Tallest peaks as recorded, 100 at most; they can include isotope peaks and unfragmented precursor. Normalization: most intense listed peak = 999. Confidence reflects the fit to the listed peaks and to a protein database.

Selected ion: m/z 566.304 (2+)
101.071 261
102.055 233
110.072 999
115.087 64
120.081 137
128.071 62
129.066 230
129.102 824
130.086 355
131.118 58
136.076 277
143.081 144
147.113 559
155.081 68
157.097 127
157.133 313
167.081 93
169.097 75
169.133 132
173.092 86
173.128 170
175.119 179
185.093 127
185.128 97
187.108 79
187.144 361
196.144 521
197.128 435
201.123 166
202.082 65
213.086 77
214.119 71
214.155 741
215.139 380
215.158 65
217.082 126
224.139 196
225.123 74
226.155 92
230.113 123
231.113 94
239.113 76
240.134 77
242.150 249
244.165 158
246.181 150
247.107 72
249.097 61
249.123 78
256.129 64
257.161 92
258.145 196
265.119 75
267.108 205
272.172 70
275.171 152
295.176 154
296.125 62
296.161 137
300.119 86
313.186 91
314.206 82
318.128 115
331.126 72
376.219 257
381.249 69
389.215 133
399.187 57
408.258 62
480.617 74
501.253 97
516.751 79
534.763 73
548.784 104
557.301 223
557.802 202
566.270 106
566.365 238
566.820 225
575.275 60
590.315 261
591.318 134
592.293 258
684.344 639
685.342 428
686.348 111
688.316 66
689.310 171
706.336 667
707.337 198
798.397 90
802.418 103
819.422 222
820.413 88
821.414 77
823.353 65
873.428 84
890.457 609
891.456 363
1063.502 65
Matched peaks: 147.11 = y1+ | 275.17 = y2+ | 376.22 = y3+ | 592.29 = y5+ | 706.34 = y6+ | 819.42 = y7+ | 890.46 = y8+ | 242.15 = b2+ | 313.19 = b3+ | 129.10 = y1-H2O+ | 130.09 = y1-NH3+ | 257.16 = y2-H2O+ | 258.15 = y2-NH3+ | 689.31 = y6-NH3+ | 873.43 = y8-NH3+ | 224.14 = b2-H2O+ | 225.12 = b2-NH3+ | 295.18 = b3-H2O+ | 296.16 = b3-NH3+ | 408.26 = b4-H2O+ | 101.07 = a1+ | 214.16 = a2+ | 557.30 = precursor-H2O++ | 300.12 = internal SET-H2O | 318.13 = internal SET | 331.13 = internal NSE | 102.06 = immonium E | 215.16 = a2+ 13C | 557.80 = precursor-H2O++ 13C | 707.34 = y6+ 13C | 891.46 = y8+ 13C
Candidates, best first:
#1 QIAINSETQK, high, 99%
Modified residues: none | Formula: C47H82N14O18 | Theoretical neutral mass: 1130.5932 Da | Explained intensity: 43% | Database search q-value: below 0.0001 | Measured neutral mass: 1130.593 Da | Order not fixed by the main ion series: Q1-I2, S6-E7

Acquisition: The origin of the sample is Drosophila melanogaster. Digestion enzyme: trypsin. MS instrument: Q Exactive | fragmentation: HCD.